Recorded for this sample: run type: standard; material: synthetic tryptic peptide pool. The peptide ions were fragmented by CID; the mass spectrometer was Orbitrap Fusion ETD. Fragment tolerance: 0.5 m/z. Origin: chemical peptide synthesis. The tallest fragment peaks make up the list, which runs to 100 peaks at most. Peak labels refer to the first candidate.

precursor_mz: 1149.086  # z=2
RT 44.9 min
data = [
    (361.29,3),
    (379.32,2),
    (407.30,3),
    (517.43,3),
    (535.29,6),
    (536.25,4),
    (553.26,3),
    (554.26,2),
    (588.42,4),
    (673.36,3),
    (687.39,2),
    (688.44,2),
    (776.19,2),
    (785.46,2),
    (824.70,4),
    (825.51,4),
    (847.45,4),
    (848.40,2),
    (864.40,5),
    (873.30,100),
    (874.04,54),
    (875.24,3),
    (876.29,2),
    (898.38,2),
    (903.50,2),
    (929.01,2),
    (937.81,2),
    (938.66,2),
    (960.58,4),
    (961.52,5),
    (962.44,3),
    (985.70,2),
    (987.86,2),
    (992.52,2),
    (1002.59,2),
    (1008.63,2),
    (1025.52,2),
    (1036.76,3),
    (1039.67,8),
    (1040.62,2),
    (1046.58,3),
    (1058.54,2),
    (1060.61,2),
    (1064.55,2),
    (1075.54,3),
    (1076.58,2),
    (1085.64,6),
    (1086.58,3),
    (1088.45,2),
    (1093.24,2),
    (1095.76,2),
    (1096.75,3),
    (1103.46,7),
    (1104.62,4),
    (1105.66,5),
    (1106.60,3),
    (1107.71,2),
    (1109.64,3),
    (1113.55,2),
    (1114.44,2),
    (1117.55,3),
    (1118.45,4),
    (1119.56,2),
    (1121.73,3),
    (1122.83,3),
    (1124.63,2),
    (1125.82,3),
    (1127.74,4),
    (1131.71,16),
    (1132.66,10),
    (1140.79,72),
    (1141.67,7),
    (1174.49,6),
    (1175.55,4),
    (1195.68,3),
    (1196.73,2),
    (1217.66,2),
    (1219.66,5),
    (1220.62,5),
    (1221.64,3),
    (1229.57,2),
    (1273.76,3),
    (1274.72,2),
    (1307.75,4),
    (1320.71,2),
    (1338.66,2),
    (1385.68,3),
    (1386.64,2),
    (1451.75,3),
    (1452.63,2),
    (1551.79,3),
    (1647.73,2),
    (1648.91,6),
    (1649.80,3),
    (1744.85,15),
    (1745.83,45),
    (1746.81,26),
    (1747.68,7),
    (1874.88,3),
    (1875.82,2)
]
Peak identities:
873.30 → y17++
1744.85 → y17
535.29 → b5-H2O
1219.66 → y12
588.42 → y6
960.58 → y9
847.45 → y8
361.29 → y3
407.30 → b4-NH3
553.26 → b5
517.43 → y5
1036.76 → y20++
1117.55 → b11-H2O
1075.54 → y10
848.40 → y8 M+1
1320.71 → b13-NH3
1076.58 → y10 M+1
Leading candidate: QPVVEPPPFSGSDLC(cam)VAGVSVR, confident, 98%
Modifications: carbamidomethylation on C15; Elemental formula: C101H161N27O32S; Calculated mass: 2296.1522 Da; Intensity explained: 27%